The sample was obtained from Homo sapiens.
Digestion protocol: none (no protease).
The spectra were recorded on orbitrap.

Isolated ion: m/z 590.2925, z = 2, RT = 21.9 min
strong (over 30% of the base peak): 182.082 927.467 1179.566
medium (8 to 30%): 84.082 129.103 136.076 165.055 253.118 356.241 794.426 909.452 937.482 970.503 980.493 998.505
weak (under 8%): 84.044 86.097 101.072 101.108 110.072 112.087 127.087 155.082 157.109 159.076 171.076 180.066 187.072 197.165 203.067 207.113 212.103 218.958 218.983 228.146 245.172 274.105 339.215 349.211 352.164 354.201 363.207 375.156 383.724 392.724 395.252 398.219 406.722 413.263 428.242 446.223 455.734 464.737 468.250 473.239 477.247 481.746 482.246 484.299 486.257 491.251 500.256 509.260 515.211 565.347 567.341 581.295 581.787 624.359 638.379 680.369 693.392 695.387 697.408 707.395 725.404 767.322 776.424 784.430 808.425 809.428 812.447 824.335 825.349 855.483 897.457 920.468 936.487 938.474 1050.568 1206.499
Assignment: RAKGPGGTSDAY (confident, 99%)
PTMs: none
Mass error: +2.1 ppm
Share of listed intensity explained: 65%
Cleavages seen: 9 of 11
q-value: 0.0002
Protein: Rab11 family-interacting protein 1 (RAB11FIP1, Q6WKZ4)
Organism: Homo sapiens
Observed mass: 1178.570 Da
Residues whose order the peaks leave open: R1-A2, P5-G6
Interpreted peaks:
m/z 84.082: Imm-K-NH3
m/z 101.108: Imm-K
m/z 112.087: Imm-R-NH3
m/z 127.087: internal GP-CO
m/z 136.076: Imm-Y
m/z 155.082: internal GP
m/z 159.076: internal GT
m/z 182.082: y1
m/z 187.072: internal DA
m/z 203.067: internal SD
m/z 212.103: internal GPG
m/z 228.146: b2
m/z 253.118: y2
m/z 274.105: internal SDA
m/z 339.215: b3-NH3
m/z 354.201: b8-H2O²⁺
m/z 356.241: b3
m/z 363.207: b8²⁺
m/z 395.252: b4-H2O
m/z 406.722: b9²⁺
m/z 413.263: b4
m/z 515.211: internal PGGTSD
m/z 567.341: b6
m/z 624.359: b7
m/z 697.408: a8
m/z 707.395: b8-H2O
m/z 725.404: b8
m/z 767.322: y8
m/z 794.426: b9-H2O
m/z 812.447: b9
m/z 824.335: y9
m/z 909.452: b10-H2O
m/z 927.467: b10
m/z 970.503: a11
m/z 980.493: b11-H2O
m/z 998.505: b11